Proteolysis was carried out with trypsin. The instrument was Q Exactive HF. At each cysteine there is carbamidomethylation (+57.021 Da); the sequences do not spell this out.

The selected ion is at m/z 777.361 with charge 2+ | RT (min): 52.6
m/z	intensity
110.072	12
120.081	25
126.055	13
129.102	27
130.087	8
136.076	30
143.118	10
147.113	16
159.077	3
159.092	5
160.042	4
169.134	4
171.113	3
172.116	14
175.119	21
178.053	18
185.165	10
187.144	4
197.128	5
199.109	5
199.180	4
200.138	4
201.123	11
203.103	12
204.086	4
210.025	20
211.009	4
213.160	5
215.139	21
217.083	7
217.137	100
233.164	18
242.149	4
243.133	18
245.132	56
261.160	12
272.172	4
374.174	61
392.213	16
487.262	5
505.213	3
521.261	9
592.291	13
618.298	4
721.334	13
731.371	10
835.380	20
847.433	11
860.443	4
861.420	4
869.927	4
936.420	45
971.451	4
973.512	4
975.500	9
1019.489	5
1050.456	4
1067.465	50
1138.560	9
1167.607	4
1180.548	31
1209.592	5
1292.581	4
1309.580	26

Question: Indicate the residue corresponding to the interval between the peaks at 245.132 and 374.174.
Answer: Delta = 129.042; match: glutamate (E) (residue mass 129.043).

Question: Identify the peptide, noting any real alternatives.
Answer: MLEIMTNEAESSAK - 99%

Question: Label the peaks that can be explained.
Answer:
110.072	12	?
120.081	25	?
126.055	13	?
129.102	27	y1-18
130.087	8	y1-17
136.076	30	?
143.118	10	?
147.113	16	y1
159.077	3	SA internal
159.092	5	?
160.042	4	?
169.134	4	?
171.113	3	?
172.116	14	?
175.119	21	?
178.053	18	?
185.165	10	?
187.144	4	?
197.128	5	?
199.109	5	?
199.180	4	?
200.138	4	y2-18
201.123	11	y2-17
203.103	12	?
204.086	4	?
210.025	20	?
211.009	4	?
213.160	5	?
215.139	21	LE-28 internal
217.083	7	ES internal
217.137	100	a2
233.164	18	?
242.149	4	?
243.133	18	LE internal
245.132	56	b2
261.160	12	?
272.172	4	?
374.174	61	b3
392.213	16	y4
487.262	5	b4
505.213	3	?
521.261	9	y5
592.291	13	y6
618.298	4	b5
721.334	13	y7
731.371	10	?
835.380	20	y8
847.433	11	?
860.443	4	?
861.420	4	?
869.927	4	?
936.420	45	y9
971.451	4	?
973.512	4	?
975.500	9	?
1019.489	5	?
1050.456	4	?
1067.465	50	y10
1138.560	9	?
1167.607	4	?
1180.548	31	y11
1209.592	5	?
1292.581	4	?
1309.580	26	y12

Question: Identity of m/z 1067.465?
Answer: The annotation at m/z 1067.465 is y10, which stands for the last 10 residues (MTNEAESSAK), charge 1+.

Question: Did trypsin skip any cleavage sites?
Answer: Count: 0.

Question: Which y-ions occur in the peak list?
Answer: y1, y4, y5, y6, y7, y8, y9, y10, y11 and y12.

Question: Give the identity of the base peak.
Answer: What appears at m/z 217.137 is a2, namely the first 2 residues (ML), charge 1+, minus CO.